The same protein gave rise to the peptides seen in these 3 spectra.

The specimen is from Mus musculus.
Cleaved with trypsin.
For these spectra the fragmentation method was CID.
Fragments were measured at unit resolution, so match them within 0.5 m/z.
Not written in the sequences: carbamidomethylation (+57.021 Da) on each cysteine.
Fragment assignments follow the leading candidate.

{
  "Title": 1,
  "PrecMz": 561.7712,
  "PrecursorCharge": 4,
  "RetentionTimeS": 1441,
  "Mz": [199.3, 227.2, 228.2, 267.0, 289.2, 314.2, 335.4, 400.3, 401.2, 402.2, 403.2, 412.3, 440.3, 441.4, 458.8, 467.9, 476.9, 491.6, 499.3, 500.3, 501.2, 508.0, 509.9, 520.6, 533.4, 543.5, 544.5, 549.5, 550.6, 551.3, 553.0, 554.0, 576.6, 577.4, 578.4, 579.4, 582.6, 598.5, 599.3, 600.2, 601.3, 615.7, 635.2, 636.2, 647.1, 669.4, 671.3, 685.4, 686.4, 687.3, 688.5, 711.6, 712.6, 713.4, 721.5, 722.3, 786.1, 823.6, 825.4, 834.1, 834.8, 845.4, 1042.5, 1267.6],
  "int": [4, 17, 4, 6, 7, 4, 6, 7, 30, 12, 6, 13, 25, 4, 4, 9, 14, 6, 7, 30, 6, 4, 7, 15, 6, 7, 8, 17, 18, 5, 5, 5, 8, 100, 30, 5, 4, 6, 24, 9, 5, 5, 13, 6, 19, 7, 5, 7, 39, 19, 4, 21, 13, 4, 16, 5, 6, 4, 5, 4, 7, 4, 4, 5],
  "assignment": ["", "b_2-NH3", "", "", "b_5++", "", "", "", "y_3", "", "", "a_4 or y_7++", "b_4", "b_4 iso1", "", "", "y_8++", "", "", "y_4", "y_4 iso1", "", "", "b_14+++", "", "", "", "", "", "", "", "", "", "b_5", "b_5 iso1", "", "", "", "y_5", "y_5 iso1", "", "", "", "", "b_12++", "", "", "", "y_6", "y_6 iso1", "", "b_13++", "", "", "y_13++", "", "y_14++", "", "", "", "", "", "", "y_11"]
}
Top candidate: RSPVHPESSEGEEHSVVPER, probability 0.99

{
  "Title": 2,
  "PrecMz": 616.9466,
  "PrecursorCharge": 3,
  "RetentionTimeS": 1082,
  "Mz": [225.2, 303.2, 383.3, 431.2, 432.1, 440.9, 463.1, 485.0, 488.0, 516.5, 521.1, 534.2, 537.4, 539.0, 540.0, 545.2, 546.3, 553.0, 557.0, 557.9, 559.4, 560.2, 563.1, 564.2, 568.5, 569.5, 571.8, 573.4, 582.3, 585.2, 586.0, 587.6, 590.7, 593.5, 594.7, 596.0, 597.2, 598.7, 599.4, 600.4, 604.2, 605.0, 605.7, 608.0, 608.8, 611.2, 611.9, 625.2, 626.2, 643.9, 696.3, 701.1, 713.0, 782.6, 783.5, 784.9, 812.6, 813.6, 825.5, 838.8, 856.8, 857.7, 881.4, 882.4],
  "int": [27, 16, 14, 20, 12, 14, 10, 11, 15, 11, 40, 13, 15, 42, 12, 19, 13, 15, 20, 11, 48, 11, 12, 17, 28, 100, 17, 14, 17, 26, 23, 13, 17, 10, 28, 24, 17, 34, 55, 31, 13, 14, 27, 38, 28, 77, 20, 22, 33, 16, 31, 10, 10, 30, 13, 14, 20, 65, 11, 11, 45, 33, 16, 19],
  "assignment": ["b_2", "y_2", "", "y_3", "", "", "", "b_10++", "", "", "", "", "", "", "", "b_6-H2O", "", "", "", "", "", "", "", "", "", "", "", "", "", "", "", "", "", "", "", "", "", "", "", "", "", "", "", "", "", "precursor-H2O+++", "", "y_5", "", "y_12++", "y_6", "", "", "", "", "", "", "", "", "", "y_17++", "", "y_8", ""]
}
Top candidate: HSGSGHGYGQGQAGHQQR, probability 0.99

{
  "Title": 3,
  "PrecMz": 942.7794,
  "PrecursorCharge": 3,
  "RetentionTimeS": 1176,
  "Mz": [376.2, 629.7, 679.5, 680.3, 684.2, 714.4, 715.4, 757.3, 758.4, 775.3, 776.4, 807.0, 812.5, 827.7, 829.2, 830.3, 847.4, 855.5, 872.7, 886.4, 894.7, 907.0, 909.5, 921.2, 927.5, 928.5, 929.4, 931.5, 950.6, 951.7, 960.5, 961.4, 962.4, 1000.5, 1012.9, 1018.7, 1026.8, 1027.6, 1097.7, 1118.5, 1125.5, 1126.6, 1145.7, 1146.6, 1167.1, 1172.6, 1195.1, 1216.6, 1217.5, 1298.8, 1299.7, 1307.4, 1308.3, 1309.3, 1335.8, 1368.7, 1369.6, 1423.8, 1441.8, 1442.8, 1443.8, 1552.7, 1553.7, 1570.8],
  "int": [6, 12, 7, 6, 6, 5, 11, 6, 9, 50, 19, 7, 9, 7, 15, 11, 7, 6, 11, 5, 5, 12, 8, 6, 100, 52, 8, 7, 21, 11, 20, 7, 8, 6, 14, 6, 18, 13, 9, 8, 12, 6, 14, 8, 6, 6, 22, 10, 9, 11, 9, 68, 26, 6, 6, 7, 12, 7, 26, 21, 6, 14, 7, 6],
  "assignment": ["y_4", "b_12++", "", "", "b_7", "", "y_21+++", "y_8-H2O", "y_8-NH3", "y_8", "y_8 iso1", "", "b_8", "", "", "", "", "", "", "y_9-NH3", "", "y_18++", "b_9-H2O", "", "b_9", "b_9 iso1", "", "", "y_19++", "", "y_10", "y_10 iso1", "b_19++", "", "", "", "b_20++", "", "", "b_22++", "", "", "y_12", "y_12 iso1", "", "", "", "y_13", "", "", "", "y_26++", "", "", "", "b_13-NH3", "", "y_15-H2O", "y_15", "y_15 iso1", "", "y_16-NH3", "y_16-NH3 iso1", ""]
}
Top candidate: GRPQGTSQDSSRQPQAGQGQPSQSGSGR, probability 0.99

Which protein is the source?
Filaggrin family member 2 (Flg2, A0AAA9WWH7).